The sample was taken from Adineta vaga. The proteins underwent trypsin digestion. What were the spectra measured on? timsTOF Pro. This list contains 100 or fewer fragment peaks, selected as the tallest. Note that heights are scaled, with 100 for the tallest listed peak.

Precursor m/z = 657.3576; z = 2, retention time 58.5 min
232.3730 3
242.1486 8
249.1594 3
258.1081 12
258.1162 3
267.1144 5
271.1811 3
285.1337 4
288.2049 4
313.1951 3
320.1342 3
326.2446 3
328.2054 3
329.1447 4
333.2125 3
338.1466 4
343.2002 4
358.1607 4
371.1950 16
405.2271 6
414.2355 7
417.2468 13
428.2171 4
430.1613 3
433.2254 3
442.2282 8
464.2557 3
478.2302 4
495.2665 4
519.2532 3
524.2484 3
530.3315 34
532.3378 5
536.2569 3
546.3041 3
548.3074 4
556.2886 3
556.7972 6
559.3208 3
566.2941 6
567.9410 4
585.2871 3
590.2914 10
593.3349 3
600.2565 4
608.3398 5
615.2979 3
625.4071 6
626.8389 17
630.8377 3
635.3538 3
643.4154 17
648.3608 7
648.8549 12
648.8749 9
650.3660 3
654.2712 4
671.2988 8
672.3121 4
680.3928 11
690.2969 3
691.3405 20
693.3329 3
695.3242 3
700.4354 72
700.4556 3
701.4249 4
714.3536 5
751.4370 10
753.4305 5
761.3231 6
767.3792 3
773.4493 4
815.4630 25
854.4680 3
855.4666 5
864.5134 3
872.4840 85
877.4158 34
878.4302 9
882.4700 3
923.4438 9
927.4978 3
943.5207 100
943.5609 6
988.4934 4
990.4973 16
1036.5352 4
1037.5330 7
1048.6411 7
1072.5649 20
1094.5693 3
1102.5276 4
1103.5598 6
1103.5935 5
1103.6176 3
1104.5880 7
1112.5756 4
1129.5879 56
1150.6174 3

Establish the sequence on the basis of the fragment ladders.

For precursor m/z 657.3576 and charge 2+: neutral mass 1312.701 Da.

The y series goes from the C-terminus, and its starting value is water plus a proton (19.018):
y2 288.2049: +269.1871 = a gap that may be L/I + R (this step gives no order)
y3 417.2468: +129.0419 = E
y4 530.3315: +113.0847 = L/I
y5 643.4154: +113.0839 = L/I
y6 700.4354: +57.0200 = G
y7 815.4630: +115.0276 = D
y8 872.4840: +57.0210 = G
y9 943.5207: +71.0367 = A
y10 1072.5649: +129.0442 = E
y11 1129.5879: +57.0230 = G
Last y ion to whole peptide (MH+): 184.12 = a gap that may be A + L/I (this step gives no order)

Starting from a proton (1.007), the b series reads from the N-terminus:
b(n) 242.1486: +241.1413 = a gap that may be L/I + Q (this step gives no order)
b(n) 371.1950: +129.0464 = E
b(n) 442.2282: +71.0332 = A
b(n) 671.2988: +229.0706 = a gap that may be D + N (this step gives no order)

Reading, N- to C-terminus: {184.12}GEAGDGLLE{269.1871} (unresolved stretches are given as masses). Any L could be I.

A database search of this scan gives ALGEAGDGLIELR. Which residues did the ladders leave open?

AL accounts for the 184.12 gap (calc. 184.121).
LR accounts for the 269.1871 gap (calc. 269.185).
Whole peptide: calculated 1312.699 Da, measured 1312.701.

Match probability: 0.99
Annotated peaks:
- b3, 242.1486
- GEA internal, 258.1081
- y2, 288.2049
- a4, 343.2002
- b4, 371.1950
- a5, 414.2355
- y3, 417.2468
- b5, 442.2282
- y4, 530.3315
- y11-H2O++, 556.2886
- y5-H2O, 625.4071
- y5, 643.4154
- b8, 671.2988
- y6, 700.4354
- y7, 815.4630
- y8-H2O, 854.4680
- y8-NH3, 855.4666
- y8, 872.4840
- y9, 943.5207
- y10, 1072.5649
- y11, 1129.5879